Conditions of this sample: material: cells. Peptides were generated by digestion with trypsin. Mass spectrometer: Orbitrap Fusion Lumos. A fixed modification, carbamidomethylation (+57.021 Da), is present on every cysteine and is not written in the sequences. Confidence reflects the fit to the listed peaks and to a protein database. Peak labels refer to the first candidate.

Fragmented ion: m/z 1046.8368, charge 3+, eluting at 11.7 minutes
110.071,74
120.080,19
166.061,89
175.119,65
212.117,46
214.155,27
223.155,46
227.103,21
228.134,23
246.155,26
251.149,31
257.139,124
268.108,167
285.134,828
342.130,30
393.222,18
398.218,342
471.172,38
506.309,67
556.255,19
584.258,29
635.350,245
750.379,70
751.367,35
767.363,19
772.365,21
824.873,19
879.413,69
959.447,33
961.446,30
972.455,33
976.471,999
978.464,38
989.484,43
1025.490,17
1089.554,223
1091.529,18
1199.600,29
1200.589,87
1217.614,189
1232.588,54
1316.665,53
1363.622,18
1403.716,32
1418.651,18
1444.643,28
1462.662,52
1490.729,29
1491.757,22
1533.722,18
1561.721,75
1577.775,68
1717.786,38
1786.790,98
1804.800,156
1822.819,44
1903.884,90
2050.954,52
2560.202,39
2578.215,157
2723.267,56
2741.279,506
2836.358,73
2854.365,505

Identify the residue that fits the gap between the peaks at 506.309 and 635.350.
Between the peaks lies a gap of 129.041, matching glutamate (E), for which the residue mass is 129.043.

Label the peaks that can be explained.
y1 at 175.119, y2 at 246.155, y3 at 393.222, y4 at 506.309, y5 at 635.350, y6 at 750.379, y7 at 879.413, y8 at 976.471, y9 at 1089.554, y10 at 1217.614, y12 at 1403.716, y14 at 1577.775, y22++ at 1232.588, y23 at 2578.215, y24 at 2741.279, y25 at 2854.365, b2 at 285.134, b3 at 398.218, b8 at 989.484, b12 at 1462.662, b13 at 1561.721, b14++ at 824.873, b16 at 1822.819, b17++ at 961.446, y8-NH3 at 959.447, y10-H2O at 1199.600, y10-NH3 at 1200.589, y23-H2O at 2560.202, y24-H2O at 2723.267, y25-H2O at 2836.358, b12-H2O at 1444.643, b13-H2O++ at 772.365, b15-H2O at 1717.786, b16-H2O at 1804.800, b17-H2O at 1903.884, a2 at 257.139, a13 at 1533.722, int(HI-CO) at 223.155, int(PE) at 227.103, int(VQ) at 228.134, int(HI) at 251.149, int(PED) at 342.130, int(PEDE) at 471.172, int(PEDEL) at 584.258, H immonium at 110.071, F immonium at 120.080

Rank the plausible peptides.
FHIYNGTRPCESVSSSVQLPEDELFAR (99%)

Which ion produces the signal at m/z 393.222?
m/z 393.222, ion y3, the last 3 residues (FAR), charge 1+.

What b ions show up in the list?
b2, b3, b8, b12, b13, b14, b16 and b17.

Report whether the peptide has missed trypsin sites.
Missed cleavages: none.

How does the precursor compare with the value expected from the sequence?
Computed m/z 1046.8365, giving +0.3 ppm error.